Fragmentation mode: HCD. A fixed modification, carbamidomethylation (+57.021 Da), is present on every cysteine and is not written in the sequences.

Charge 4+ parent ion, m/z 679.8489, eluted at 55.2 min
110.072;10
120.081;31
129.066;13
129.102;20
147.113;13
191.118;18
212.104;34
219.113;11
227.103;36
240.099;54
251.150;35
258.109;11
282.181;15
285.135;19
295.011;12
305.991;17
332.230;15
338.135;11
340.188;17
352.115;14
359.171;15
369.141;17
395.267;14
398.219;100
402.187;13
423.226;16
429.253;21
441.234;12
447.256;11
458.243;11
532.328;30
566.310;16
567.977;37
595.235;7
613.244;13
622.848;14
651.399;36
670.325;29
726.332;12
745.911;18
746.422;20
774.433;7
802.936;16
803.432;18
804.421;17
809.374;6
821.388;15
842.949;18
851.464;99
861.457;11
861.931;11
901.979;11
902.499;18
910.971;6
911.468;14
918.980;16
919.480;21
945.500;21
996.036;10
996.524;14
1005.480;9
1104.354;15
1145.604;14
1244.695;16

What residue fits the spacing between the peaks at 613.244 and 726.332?
Taking the difference yields 113.088, in agreement with leucine or isoleucine (L/I), residue mass 113.084.

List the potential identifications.
1. EQEPELTSTPNFVVEVIKNDDGKK	0.99

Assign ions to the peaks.
120.08 Imm-F
129.10 y1-H2O
147.11 y1
240.10 b2-H2O
258.11 b2
332.23 y3
340.19 internal PEL
359.17 internal PNF
369.14 b3-H2O
429.25 y4-H2O
441.23 internal PELT
447.26 y4
458.24 internal PNFV
567.98 y15+++
595.24 b5-H2O
613.24 b5
622.85 y11++
726.33 b6
745.91 y13++
802.94 y14++
803.43 y14++ M+1
804.42 y7
809.37 b7-H2O
842.95 y15-NH3++
851.46 y15++
901.98 y16++
945.50 y17++
996.04 y18++
1145.60 y10
1244.70 y11